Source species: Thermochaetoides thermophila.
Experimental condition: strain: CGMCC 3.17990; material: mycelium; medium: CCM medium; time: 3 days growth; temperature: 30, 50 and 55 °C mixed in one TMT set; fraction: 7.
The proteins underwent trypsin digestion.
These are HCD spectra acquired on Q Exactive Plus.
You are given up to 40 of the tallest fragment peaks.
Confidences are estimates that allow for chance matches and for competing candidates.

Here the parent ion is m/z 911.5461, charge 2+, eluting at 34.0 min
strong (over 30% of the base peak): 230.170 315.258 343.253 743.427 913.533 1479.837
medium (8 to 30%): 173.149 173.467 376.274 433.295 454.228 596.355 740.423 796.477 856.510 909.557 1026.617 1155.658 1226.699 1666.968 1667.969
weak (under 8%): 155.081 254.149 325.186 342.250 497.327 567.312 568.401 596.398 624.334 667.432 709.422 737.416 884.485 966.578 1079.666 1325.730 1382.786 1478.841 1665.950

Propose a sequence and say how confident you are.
{"(+229.16)-IPGVAEIGLFYGK(+229.16)": "99%"}

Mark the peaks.
b1 (343.253), y12 (1479.837), tag ion (230.170), a1 (315.258), y6 (913.533), y4 (743.427), y7 (1026.617), y2 (433.295), y3 (596.355), y9 (1226.699), y12^2 (740.423), int PGVAE (454.228), y8 (1155.658), b6 (796.477), y1 (376.274), y5 (856.510), b7 (909.557), int PGV (254.149), b8 (966.578), int PGVAEI (567.312), a4 (568.401), int PGVA (325.186), b9 (1079.666), b5 (667.432), y11 (1382.786), int PG (155.081), b3 (497.327), b4 (596.398)